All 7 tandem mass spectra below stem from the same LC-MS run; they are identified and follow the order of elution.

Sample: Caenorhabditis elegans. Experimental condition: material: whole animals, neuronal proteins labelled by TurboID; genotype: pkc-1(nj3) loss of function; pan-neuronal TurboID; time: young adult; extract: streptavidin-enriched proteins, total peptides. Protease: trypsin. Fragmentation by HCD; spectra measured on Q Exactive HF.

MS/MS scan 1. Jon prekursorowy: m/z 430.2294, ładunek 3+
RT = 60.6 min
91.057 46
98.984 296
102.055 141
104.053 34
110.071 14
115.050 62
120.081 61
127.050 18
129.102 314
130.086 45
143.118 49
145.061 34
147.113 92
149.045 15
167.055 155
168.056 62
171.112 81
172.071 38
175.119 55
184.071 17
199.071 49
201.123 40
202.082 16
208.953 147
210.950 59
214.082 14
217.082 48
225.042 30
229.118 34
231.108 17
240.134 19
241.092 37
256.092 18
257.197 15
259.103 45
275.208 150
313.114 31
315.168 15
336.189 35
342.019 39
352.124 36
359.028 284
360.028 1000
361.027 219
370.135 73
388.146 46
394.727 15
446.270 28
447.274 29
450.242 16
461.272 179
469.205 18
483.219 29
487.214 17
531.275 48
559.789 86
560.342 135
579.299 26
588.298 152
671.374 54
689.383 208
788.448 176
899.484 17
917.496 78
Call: IGGGSEVEVGEKK, confident, 99%
Peak assignments:
  147.11 y_1
  275.21 y_2
  461.27 y_4
  560.34 y_5
  689.38 y_6
  788.45 y_7
  394.73 y_7++
  917.50 y_8
  531.28 y_10++
  559.79 y_11++
  588.30 y_12++
  171.11 b_2
  129.10 y_1-H2O
  130.09 y_1-NH3
  257.20 y_2-H2O
  671.37 y_6-H2O
  336.19 y_6-H2O++
  899.48 y_8-H2O
  450.24 y_8-H2O++
  579.30 y_12-H2O++
  483.22 b_6-H2O
  143.12 a_2
  172.07 int GGG
  184.07 int GGS-H2O
  202.08 int GGS
  259.10 int GGGS
  315.17 int GEK
  102.06 immonium E

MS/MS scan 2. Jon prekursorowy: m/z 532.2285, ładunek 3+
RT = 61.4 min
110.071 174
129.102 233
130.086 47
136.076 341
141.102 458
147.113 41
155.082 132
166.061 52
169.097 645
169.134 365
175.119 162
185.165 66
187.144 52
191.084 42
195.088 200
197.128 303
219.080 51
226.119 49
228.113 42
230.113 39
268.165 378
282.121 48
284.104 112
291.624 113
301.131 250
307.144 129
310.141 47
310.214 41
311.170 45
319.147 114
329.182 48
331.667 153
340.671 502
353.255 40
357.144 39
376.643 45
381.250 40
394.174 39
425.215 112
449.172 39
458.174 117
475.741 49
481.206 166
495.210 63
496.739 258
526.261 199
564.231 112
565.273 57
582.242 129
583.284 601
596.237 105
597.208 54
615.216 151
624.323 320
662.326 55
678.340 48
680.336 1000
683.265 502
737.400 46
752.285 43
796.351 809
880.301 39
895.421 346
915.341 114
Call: YHGHSMSDPGTSYR, confident, 99%
Peak assignments:
  175.12 y_1
  425.22 y_3
  526.26 y_4
  583.28 y_5
  680.34 y_6
  340.67 y_6++
  301.13 b_2
  495.21 b_4
  582.24 b_5
  291.62 b_5++
  357.14 b_6++
  915.34 b_8
  458.17 b_8++
  565.27 y_5-H2O
  662.33 y_6-H2O
  331.67 y_6-H2O++
  564.23 b_5-H2O
  449.17 b_8-H2O++
  282.12 int GHS
  110.07 immonium H
  136.08 immonium Y

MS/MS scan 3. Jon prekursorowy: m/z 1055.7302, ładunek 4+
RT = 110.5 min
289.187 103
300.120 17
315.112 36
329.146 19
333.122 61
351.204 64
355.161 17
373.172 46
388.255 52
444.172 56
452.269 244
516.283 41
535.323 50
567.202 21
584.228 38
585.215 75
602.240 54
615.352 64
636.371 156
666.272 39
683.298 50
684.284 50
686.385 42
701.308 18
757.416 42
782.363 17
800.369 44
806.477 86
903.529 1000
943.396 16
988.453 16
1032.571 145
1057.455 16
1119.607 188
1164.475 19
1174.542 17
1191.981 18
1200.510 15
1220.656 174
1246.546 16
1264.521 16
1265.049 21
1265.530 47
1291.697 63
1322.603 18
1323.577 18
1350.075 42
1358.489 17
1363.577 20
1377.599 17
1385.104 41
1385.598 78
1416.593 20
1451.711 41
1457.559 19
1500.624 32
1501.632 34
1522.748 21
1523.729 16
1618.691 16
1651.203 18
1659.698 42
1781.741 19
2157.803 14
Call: GTVDNDVVC(cam)FGHDTTYC(cam)TDKNQGLAC(cam)ATSEPGITFVAAK, confident, 99%
Peak assignments:
  289.19 y_3
  388.26 y_4
  535.32 y_5
  636.37 y_6
  806.48 y_8
  903.53 y_9
  452.27 y_9++
  1032.57 y_10
  1119.61 y_11
  1220.66 y_12
  1291.70 y_13
  1451.71 y_14
  1522.75 y_15
  373.17 b_4
  602.24 b_6
  701.31 b_7
  800.37 b_8
  1416.59 b_13
  1618.69 b_15
  1781.74 b_16
  1200.51 b_21++
  1264.52 b_22++
  1385.10 b_25++
  1500.62 b_27++
  355.16 b_4-H2O
  584.23 b_6-H2O
  585.22 b_6-NH3
  683.30 b_7-H2O
  684.28 b_7-NH3
  782.36 b_8-H2O
  943.40 b_9-NH3
  1191.98 b_21-NH3++
  315.11 int C(cam)AT-H2O
  329.15 int VDN
  333.12 int C(cam)AT
  444.17 int VDND
  516.28 int PGITF
  615.35 int PGITFV
  1385.60 b_25++ isotope

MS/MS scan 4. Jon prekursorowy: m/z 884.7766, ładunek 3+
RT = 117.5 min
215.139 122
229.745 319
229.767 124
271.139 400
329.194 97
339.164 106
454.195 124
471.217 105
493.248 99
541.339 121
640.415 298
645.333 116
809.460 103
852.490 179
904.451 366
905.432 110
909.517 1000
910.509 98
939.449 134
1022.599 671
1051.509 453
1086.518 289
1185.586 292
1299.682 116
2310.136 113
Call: GNVMVDPSATVGENC(cam)VIGPDVVIGPR, probable, 90%
Peak assignments:
  329.19 y_3
  541.34 y_5
  640.42 y_6
  852.49 y_8
  909.52 y_9
  1022.60 y_10
  271.14 b_3

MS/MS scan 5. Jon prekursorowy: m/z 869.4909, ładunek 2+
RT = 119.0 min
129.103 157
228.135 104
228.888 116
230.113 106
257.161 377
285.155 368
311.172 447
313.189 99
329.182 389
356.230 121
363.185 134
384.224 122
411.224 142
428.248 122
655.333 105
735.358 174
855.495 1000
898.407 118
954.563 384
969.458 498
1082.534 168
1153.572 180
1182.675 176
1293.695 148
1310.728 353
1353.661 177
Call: ISQVQDIVPALELANK, probable, 90%
Peak assignments:
  855.50 y_8
  954.56 y_9
  1182.68 y_11
  1310.73 y_12
  329.18 b_3
  428.25 b_4
  1293.70 b_12
  129.10 y_1-H2O
  311.17 b_3-H2O
  411.22 b_4-NH3
  228.14 int QV
Probable co-eluting peptide: AGGVVEAAIAYTGDVTDK (2+, m/z 868.94): b_4 285.16, y_3 363.19, b_5 384.22, y_9 969.46, y_10 1082.53, y_11 1153.57, y_13 1353.66

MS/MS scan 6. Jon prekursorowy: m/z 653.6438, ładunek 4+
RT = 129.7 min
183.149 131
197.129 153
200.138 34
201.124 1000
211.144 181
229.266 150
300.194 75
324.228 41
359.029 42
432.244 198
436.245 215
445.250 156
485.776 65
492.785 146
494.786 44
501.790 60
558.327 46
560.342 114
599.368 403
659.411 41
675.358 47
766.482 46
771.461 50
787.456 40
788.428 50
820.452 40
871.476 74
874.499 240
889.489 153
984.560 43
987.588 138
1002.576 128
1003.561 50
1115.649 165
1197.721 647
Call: TVVPVVGGHAGITIIPLLSQVKPSTK, probable, 90%
Peak assignments:
  432.24 y_4
  560.34 y_5
  659.41 y_6
  787.46 y_7
  874.50 y_8
  987.59 y_9
  1197.72 y_11
  599.37 y_11++
  771.46 y_23+++
  201.12 b_2
  300.19 b_3
  485.78 y_9-NH3++
  183.15 int IP-CO
  197.13 int VP
  211.14 int IP
  324.23 int IIP

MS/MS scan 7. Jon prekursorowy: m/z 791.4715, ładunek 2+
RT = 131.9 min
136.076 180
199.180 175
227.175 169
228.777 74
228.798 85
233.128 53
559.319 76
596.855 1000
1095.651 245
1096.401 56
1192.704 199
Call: LIYPPINVLPSLSR, probable, 90%
Peak assignments:
  559.32 y_5
  1095.65 y_10
  1192.70 y_11
  596.86 y_11++
  227.18 b_2
  199.18 a_2
  136.08 immonium Y